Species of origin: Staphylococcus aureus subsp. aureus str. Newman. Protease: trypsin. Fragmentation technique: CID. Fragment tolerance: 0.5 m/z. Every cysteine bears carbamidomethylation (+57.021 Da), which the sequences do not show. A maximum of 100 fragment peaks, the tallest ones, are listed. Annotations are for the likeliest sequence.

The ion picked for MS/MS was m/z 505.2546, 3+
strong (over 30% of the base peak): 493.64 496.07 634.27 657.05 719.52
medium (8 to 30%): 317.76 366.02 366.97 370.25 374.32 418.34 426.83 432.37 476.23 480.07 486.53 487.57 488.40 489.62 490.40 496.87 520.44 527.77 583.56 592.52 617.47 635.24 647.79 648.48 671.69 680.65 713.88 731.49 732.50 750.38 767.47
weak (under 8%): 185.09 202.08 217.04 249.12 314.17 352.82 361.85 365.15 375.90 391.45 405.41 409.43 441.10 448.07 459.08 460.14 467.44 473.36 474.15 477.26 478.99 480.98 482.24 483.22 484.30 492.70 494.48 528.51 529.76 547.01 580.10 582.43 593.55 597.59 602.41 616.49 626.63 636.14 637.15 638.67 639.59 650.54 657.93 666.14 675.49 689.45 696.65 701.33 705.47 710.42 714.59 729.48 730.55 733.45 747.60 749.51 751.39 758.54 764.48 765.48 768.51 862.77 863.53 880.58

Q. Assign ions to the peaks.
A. y3 at 405.41 | y4 at 520.44 | y5 at 634.27 | y5²⁺ at 317.76 | y6²⁺ at 374.32 | y9²⁺ at 527.77 | y10²⁺ at 592.52 | y11²⁺ at 657.05 | y12²⁺ at 713.88 | b2 at 202.08 | b7 at 767.47 | b12²⁺ at 680.65 | y5 13C at 635.24 | b7 13C at 768.51

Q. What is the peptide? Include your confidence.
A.
- SNEEHGLINDIHK(+8), 0.99

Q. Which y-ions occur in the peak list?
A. y3, y4, y5, y6, y9, y10, y11 and y12.

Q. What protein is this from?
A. DNA topoisomerase 4 subunit A (parC, P0C1U9), residues 763 to 775; it is shared, with other genes numbering 4.

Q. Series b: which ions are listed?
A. b2, b7 and b12.